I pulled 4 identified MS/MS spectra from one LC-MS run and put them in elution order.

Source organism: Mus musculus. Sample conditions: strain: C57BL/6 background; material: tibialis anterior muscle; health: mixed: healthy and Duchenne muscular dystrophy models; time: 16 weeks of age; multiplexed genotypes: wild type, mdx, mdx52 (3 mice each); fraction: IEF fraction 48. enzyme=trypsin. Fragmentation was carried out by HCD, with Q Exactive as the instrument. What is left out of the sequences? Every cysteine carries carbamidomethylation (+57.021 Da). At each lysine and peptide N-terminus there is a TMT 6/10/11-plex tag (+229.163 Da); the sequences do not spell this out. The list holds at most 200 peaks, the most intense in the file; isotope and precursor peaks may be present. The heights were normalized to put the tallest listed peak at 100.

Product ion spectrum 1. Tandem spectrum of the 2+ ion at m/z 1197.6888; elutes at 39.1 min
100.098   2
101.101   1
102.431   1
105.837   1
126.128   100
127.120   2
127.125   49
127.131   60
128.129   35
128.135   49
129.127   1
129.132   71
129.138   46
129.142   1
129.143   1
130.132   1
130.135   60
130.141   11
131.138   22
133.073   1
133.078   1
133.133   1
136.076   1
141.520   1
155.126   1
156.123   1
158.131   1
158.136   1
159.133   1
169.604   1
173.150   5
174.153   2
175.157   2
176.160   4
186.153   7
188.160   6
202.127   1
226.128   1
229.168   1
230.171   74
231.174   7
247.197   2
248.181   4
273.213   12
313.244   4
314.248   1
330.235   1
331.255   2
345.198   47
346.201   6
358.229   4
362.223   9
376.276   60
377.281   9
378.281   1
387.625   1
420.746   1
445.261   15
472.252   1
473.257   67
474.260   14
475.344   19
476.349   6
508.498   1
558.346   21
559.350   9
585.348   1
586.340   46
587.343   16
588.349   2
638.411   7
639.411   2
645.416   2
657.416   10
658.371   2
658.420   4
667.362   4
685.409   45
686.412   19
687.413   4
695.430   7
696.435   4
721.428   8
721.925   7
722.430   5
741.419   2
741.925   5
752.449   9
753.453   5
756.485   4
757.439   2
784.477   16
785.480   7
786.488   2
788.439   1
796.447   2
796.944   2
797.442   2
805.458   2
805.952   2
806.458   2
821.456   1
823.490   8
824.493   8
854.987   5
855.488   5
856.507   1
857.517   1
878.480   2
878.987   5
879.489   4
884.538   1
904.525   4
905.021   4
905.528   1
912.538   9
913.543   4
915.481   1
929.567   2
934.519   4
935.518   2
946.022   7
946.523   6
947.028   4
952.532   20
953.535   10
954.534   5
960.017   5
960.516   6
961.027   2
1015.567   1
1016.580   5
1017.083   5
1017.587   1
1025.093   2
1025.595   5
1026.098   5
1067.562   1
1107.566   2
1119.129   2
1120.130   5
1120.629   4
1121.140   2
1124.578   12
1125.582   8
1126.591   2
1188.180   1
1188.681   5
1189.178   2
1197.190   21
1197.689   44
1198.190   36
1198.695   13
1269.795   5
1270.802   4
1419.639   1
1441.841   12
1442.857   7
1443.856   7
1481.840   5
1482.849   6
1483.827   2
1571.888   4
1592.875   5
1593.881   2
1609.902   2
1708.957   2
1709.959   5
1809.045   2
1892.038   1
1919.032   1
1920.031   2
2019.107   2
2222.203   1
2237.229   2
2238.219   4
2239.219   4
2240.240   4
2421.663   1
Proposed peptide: DQIVVQKGDEAGGYVK via the M+1 peak (confidence 99%)
PTMs: only the fixed ones
Chemical formula: C98[13C]12H180N23[15N]3O32
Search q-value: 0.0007
Matched peaks: reporter ion = 126.128; reporter ion = 127.120; reporter ion = 127.125; reporter ion = 127.131; reporter ion = 128.129; reporter ion = 128.135; reporter ion = 129.127; reporter ion = 129.132; reporter ion = 129.138; reporter ion = 129.142; reporter ion = 129.143; reporter ion = 130.132; reporter ion = 130.135; reporter ion = 130.141; reporter ion = 131.138; immonium Y = 136.076; tag ion = 230.171; tag ion M+1 = 231.174; b1+ = 345.198; b1+ M+1 = 346.201; y1+ = 376.276; y1+ M+1 = 377.281; y1+ M+2 = 378.281; a2+ = 445.261; b2+ = 473.257; b2+ M+1 = 474.260; y2+ = 475.344; y2+ M+1 = 476.349; a3+ = 558.346; a3+ M+1 = 559.350; b3+ = 586.340; b3+ M+1 = 587.343; b3+ M+2 = 588.349; y3+ = 638.411; y3+ M+1 = 639.411; a4+ = 657.416; int(QKGD) = 658.371; a4+ M+1 = 658.420; b4+ = 685.409; b4+ M+1 = 686.412; b4+ M+2 = 687.413; y4+ = 695.430; y4+ M+1 = 696.435; b9++ = 721.428; b9++ M+1 = 721.925; b9++ M+2 = 722.430; y10++ = 741.419; y10++ M+1 = 741.925; y5+ = 752.449; y5+ M+1 = 753.453; a5+ = 756.485; b5+ = 784.477; b5+ M+1 = 785.480; b5+ M+2 = 786.488; y11-H2O++ = 796.447; y11-NH3++ = 796.944; y11-NH3++ M+1 = 797.442; y11++ = 805.458; y6+ = 823.490; y6+ M+1 = 824.493; y12++ = 854.987; y12++ M+1 = 855.488; b13++ = 878.480; b13++ M+1 = 878.987; b13++ M+2 = 879.489; a6+ = 884.538; y13++ = 904.525; y13++ M+1 = 905.021; y13++ M+2 = 905.528; b6+ = 912.538; b6+ M+1 = 913.543; y7-H2O+ = 934.519; y7-H2O+ M+1 = 935.518; y7+ = 952.532; y7+ M+1 = 953.535; y7+ M+2 = 954.534; b14++ = 960.017; b14++ M+1 = 960.516; y15-NH3++ = 1016.580; y15-NH3++ M+1 = 1017.083; y15-NH3++ M+2 = 1017.587; y15++ = 1025.093; y15++ M+1 = 1025.595; y15++ M+2 = 1026.098; y8+ = 1067.562; y9+ = 1124.578; y9+ M+1 = 1125.582; y9+ M+2 = 1126.591; precursor-H2O++ = 1188.180; precursor-NH3++ = 1188.681; precursor-NH3++ M+1 = 1189.178; precursor++ = 1197.190; precursor++ M+1 = 1197.689; precursor++ M+2 = 1198.190; precursor++ M+3 = 1198.695; b7+ = 1269.795; b7+ M+1 = 1270.802; b9+ = 1441.841; b9+ M+1 = 1442.857; b9+ M+2 = 1443.856; y10+ = 1481.840; y10+ M+1 = 1482.849; y11-NH3+ = 1592.875; y11-NH3+ M+1 = 1593.881; y11+ = 1609.902; y12+ = 1708.957; y12+ M+1 = 1709.959; b14+ = 1919.032; b14+ M+1 = 1920.031

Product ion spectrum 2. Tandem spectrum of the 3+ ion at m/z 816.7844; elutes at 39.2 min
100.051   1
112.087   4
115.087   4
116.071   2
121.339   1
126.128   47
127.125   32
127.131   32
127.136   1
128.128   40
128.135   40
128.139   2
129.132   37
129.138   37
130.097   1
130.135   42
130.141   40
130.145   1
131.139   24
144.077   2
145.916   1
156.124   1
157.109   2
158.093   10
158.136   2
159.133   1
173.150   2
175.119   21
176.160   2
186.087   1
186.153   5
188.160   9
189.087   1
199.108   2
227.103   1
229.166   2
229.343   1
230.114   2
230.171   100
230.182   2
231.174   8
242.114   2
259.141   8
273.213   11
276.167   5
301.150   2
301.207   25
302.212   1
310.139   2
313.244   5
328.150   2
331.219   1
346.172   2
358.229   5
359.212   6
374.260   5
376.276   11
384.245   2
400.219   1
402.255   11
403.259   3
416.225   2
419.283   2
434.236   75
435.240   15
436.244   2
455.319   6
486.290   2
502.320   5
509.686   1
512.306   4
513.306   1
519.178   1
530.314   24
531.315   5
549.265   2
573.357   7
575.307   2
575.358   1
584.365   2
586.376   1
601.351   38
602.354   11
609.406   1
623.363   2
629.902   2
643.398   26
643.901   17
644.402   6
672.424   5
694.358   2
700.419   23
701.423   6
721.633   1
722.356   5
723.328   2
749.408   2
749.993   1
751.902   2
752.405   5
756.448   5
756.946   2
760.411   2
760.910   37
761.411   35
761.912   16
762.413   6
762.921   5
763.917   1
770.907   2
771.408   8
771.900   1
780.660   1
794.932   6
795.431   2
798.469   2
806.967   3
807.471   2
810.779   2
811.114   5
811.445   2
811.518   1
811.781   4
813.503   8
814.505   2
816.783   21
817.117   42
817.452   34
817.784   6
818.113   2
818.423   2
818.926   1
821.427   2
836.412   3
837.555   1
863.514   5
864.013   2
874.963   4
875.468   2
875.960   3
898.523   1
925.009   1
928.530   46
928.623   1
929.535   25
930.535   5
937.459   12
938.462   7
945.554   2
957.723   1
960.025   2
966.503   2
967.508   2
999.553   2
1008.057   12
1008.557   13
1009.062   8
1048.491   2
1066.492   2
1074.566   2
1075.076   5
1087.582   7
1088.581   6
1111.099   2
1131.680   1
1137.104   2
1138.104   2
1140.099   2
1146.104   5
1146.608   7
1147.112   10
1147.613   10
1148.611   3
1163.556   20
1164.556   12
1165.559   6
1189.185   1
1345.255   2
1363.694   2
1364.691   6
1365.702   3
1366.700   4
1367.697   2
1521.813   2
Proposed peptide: ATQAVLDKPETLSSDASTR (confidence 99%)
PTMs: only the fixed ones
Chemical formula: C98[13C]8H180N26[15N]2O37
Precursor error: +1.7 ppm
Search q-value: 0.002
Peptide ends: one end was not made by the enzyme
Matched peaks: immonium R-NH3 = 112.087; reporter ion = 126.128; reporter ion = 127.125; reporter ion = 127.131; reporter ion = 127.136; reporter ion = 128.128; reporter ion = 128.135; reporter ion = 128.139; reporter ion = 129.132; reporter ion = 129.138; reporter ion = 130.135; reporter ion = 130.141; reporter ion = 130.145; reporter ion = 131.139; y1-H2O+ = 157.109; y1-NH3+ = 158.093; y1+ = 175.119; int(ST) = 189.087; int(PE-CO) = 199.108; int(PE) = 227.103; int(TQ) = 230.114; tag ion = 230.171; tag ion M+1 = 231.174; y2-NH3+ = 259.141; a1+ = 273.213; y2+ = 276.167; int(TQA) = 301.150; b1+ = 301.207; b1+ M+1 = 302.212; y6-NH3++ = 310.139; int(PET) = 328.150; y3-NH3+ = 346.172; a2+ = 374.260; b2-H2O+ = 384.245; int(TQAV) = 400.219; b2+ = 402.255; b2+ M+1 = 403.259; y4-H2O+ = 416.225; y4+ = 434.236; y4+ M+1 = 435.240; y4+ M+2 = 436.244; int(KP) = 455.319; a3+ = 502.320; b3-H2O+ = 512.306; b3-H2O+ M+1 = 513.306; b3+ = 530.314; b3+ M+1 = 531.315; y5+ = 549.265; a4+ = 573.357; int(KPE) = 584.365; int(LDK) = 586.376; b4+ = 601.351; b4+ M+1 = 602.354; b8++ = 643.398; b8++ M+1 = 643.901; b8++ M+2 = 644.402; a5+ = 672.424; b5+ = 700.419; b5+ M+1 = 701.423; y7+ = 723.328; y12-H2O++ = 751.902; b10++ = 756.448; b10++ M+1 = 756.946; y12++ = 760.910; y12++ M+1 = 761.411; y12++ M+2 = 761.912; y12++ M+3 = 762.413; b11++ = 806.967; b11++ M+1 = 807.471; precursor-H2O+++ = 810.779; precursor-NH3+++ = 811.114; precursor-NH3+++ M+1 = 811.445; precursor-NH3+++ M+2 = 811.781; b6+ = 813.503; b6+ M+1 = 814.505; precursor+++ = 816.783; precursor+++ M+1 = 817.117; precursor+++ M+2 = 817.452; precursor+++ M+3 = 817.784; y13++ = 818.423; y13++ M+1 = 818.926; y8+ = 836.412; b12++ = 863.514; b12++ M+1 = 864.013; y14++ = 874.963; y14++ M+1 = 875.468; b13-NH3++ = 898.523; b7+ = 928.530; b7+ M+1 = 929.535; b7+ M+2 = 930.535; y9+ = 937.459; y9+ M+1 = 938.462; y16++ = 960.025; b15-NH3++ = 999.553; b15++ = 1008.057; b15++ M+1 = 1008.557; b15++ M+2 = 1009.062; y10-H2O+ = 1048.491; y18++ = 1074.566; y18++ M+1 = 1075.076; y11+ = 1163.556; y11+ M+1 = 1164.556; y11+ M+2 = 1165.559

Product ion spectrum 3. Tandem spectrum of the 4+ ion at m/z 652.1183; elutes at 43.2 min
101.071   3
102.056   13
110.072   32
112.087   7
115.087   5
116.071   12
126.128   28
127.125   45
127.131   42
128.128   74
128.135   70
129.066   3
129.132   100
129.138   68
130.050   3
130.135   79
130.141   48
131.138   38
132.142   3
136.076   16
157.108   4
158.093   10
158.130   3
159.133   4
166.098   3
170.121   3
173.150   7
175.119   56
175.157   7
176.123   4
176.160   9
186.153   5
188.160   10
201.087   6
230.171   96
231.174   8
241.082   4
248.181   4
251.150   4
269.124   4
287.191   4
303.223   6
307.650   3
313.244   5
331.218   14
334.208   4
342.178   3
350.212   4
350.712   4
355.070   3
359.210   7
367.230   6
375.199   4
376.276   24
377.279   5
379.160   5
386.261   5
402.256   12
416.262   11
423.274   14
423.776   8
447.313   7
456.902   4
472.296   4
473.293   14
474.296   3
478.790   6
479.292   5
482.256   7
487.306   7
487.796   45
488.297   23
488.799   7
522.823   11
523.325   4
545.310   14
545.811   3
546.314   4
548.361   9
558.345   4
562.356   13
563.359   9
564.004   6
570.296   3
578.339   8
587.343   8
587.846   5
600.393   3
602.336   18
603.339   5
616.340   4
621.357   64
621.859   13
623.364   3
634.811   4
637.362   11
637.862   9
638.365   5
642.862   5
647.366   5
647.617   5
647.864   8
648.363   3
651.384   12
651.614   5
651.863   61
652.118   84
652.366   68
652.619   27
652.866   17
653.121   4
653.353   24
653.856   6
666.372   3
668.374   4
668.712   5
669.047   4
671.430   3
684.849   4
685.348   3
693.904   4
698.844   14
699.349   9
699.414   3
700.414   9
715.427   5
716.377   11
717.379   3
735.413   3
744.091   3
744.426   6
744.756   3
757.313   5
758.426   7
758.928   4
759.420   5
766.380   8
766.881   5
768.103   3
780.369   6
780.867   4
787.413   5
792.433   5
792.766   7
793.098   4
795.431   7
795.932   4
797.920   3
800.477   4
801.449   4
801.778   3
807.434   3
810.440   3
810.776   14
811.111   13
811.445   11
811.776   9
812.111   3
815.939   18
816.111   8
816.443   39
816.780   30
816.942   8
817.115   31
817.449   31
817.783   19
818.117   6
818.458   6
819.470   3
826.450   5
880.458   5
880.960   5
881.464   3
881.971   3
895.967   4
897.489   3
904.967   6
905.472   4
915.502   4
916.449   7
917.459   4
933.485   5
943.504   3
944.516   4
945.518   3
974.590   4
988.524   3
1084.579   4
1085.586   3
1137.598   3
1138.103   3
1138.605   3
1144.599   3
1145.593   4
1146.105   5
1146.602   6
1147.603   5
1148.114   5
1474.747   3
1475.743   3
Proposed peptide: TAAENAEKIEDELKAER via the M+1 peak (confidence 99%)
PTMs: only the fixed ones
Chemical formula: C103[13C]12H193N26[15N]3O38
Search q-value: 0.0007
Matched peaks: immonium E = 102.056; immonium R-NH3 = 112.087; reporter ion = 126.128; reporter ion = 127.125; reporter ion = 127.131; reporter ion = 128.128; reporter ion = 128.135; reporter ion = 129.132; reporter ion = 129.138; reporter ion = 130.135; reporter ion = 130.141; reporter ion = 131.138; reporter ion M+1 = 132.142; y1-H2O+ = 157.108; y1-NH3+ = 158.093; y1+ = 175.119; y1+ M+1 = 176.123; tag ion = 230.171; tag ion M+1 = 231.174; a1+ = 303.223; b1+ = 331.218; y3+ = 375.199; b2+ = 402.256; y5++ = 423.274; y5++ M+1 = 423.776; b3+ = 473.293; b3+ M+1 = 474.296; y6-H2O++ = 478.790; y6-H2O++ M+1 = 479.292; y6++ = 487.796; y6++ M+1 = 488.297; y6++ M+2 = 488.799; y7++ = 545.310; y7++ M+1 = 545.811; y7++ M+2 = 546.314; int(AEK) = 558.345; int(EKI) = 600.393; b4+ = 602.336; b4+ M+1 = 603.339; b8++ = 637.362; b8++ M+1 = 637.862; b8++ M+2 = 638.365; precursor-H2O++++ = 647.366; precursor-H2O++++ M+1 = 647.617; precursor-H2O++++ M+2 = 647.864; precursor++++ = 651.863; precursor++++ M+1 = 652.118; precursor++++ M+2 = 652.366; precursor++++ M+3 = 652.619; y9++ = 666.372; y13+++ = 668.374; y13+++ M+1 = 668.712; y13+++ M+2 = 669.047; int(AEKI) = 671.430; b9++ = 693.904; y4-NH3+ = 715.427; b5+ = 716.377; b5+ M+1 = 717.379; b14+++ = 744.091; b14+++ M+1 = 744.426; b14+++ M+2 = 744.756; b10++ = 758.426; b10++ M+1 = 758.928; a6+ = 759.420; b6+ = 787.413; b16+++ = 810.776; b16+++ M+1 = 811.111; b16+++ M+2 = 811.445; b16+++ M+3 = 811.776; b11++ = 815.939; b11++ M+1 = 816.443; b11++ M+2 = 816.942; b12++ = 880.458; b12++ M+1 = 880.960; b12++ M+2 = 881.464; b12++ M+3 = 881.971; b7+ = 916.449; b7+ M+1 = 917.459; y6+ = 974.590

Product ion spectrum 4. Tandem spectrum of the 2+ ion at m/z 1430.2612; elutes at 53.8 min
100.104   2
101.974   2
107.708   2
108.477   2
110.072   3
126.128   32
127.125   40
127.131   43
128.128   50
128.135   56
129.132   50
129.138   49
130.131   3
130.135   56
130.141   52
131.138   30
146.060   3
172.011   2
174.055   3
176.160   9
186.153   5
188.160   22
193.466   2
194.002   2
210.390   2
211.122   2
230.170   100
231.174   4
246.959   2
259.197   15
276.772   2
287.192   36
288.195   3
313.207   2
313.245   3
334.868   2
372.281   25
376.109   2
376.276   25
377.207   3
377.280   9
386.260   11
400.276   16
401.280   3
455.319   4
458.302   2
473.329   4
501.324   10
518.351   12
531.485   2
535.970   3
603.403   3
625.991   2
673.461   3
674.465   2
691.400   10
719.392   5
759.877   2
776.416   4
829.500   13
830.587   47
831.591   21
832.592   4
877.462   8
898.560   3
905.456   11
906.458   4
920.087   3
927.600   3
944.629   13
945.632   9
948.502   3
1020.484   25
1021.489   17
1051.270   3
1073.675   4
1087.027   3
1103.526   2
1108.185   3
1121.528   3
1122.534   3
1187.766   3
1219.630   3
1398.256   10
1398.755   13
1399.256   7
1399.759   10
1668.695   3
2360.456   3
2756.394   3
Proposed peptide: GITW[Dioxidation]GEDTLM[Oxidation]EYLENPKK (confidence 90%)
PTMs: dioxidation on W4 and oxidation on M10
Chemical formula: C119[13C]12H206N25[15N]3O40S
Precursor error: +3.4 ppm
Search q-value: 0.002
Matched peaks: reporter ion = 126.128; reporter ion = 127.125; reporter ion = 127.131; reporter ion = 128.128; reporter ion = 128.135; reporter ion = 129.132; reporter ion = 129.138; reporter ion = 130.131; reporter ion = 130.135; reporter ion = 130.141; reporter ion = 131.138; tag ion = 230.170; tag ion M+1 = 231.174; a1+ = 259.197; b1+ = 287.192; b1+ M+1 = 288.195; a2+ = 372.281; y1+ = 376.276; y1+ M+1 = 377.280; b2+ = 400.276; b2+ M+1 = 401.280; int(PK) = 455.319; a3+ = 473.329; b3+ = 501.324; a4+ = 691.400; b4+ = 719.392; b5+ = 776.416; y3+ = 830.587; y3+ M+1 = 831.591; y3+ M+2 = 832.592; a6+ = 877.462; b6+ = 905.456; b6+ M+1 = 906.458; y4-NH3+ = 927.600; y4+ = 944.629; y4+ M+1 = 945.632; b7+ = 1020.484; b7+ M+1 = 1021.489; y5+ = 1073.675; b8-H2O+ = 1103.526; b8+ = 1121.528; b8+ M+1 = 1122.534; precursor-CH4SO++ = 1398.256; precursor-CH4SO++ M+1 = 1398.755; precursor-CH4SO++ M+2 = 1399.256; precursor-CH4SO++ M+3 = 1399.759